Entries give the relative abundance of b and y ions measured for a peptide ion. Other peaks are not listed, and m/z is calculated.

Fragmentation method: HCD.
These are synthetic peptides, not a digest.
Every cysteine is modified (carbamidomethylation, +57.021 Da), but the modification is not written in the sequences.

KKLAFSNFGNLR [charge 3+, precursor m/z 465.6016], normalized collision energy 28
129.102	6	b_2 2+
175.119	5	y_1
257.197	2	b_2
288.203	6	y_2
294.697	3	b_5 2+
303.672	13	y_5 2+
338.213	2	b_6 2+
360.693	2	y_6 2+
370.281	2	b_3
395.235	6	b_7 2+
402.246	15	y_3
404.209	1	y_7 2+
441.318	4	b_4
459.267	100	y_4
468.769	4	b_8 2+
588.387	7	b_5
606.336	39	y_5
633.851	3	y_11 2+
675.419	5	b_6
720.379	11	y_6
789.462	10	b_7
807.411	5	y_7

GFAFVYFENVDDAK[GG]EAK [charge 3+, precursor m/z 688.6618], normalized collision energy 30
147.113	10	y_1
205.097	100	b_2
218.150	16	y_2
276.134	85	b_3
347.193	13	y_3
388.201	1	y_6 2+
423.203	15	b_4
445.714	2	y_7 2+
495.249	2	y_8 2+
522.271	7	b_5
552.270	5	y_9 2+
589.330	17	y_4
616.791	9	y_10 2+
660.367	22	y_5
685.334	3	b_6
690.326	26	y_11 2+
771.857	32	y_12 2+
775.394	26	y_6
821.391	11	y_13 2+
832.403	1	b_7
890.421	88	y_7
894.926	4	y_14 2+
930.444	4	y_15 2+
961.445	1	b_8
989.490	27	y_8
1075.488	1	b_9
1103.533	41	y_9
1232.575	33	y_10
1379.644	23	y_11
1542.707	11	y_12

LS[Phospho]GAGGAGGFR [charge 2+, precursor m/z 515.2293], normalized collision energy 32
175.119	14	y_1
254.137	1	y_5 2+
281.090	8	b_2
322.187	1	y_2
338.111	3	b_3
346.677	3	y_8 2+
379.209	6	y_3
409.148	1	b_4
436.230	40	y_4
507.267	19	y_5
564.289	37	y_6
621.310	100	y_7
692.347	21	y_8
749.369	39	y_9
916.367	7	y_10

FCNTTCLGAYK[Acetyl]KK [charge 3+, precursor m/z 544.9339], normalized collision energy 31
147.113	11	y_1
275.208	13	y_2
304.692	6	y_4 2+
308.106	33	b_2
340.211	2	y_5 2+
368.721	10	y_6 2+
422.149	3	b_3
425.263	8	y_7 2+
445.313	13	y_3
505.279	13	y_8 2+
523.197	6	b_4
555.802	33	y_9 2+
606.326	29	y_10 2+
608.377	24	y_4
624.245	3	b_5
663.348	100	y_11 2+
679.414	18	y_5
736.435	95	y_6
743.363	80	y_12 2+
784.275	4	b_6
849.519	38	y_7
1009.550	34	y_8
1110.598	22	y_9

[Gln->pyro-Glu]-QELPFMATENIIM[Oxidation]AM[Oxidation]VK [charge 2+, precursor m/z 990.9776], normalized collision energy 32
147.113	20	y_1
246.181	15	y_2
354.166	11	b_3
393.217	28	y_3
451.219	74	b_4
464.254	28	y_4
598.287	100	b_5
611.289	38	y_5
692.338	10	y_12 2+
724.373	44	y_6
729.328	16	b_6
800.365	12	b_7
814.398	34	y_14 2+
837.457	17	y_7
951.500	32	y_8
1080.543	18	y_9
1181.590	51	y_10
1252.628	68	y_11
1383.668	30	y_12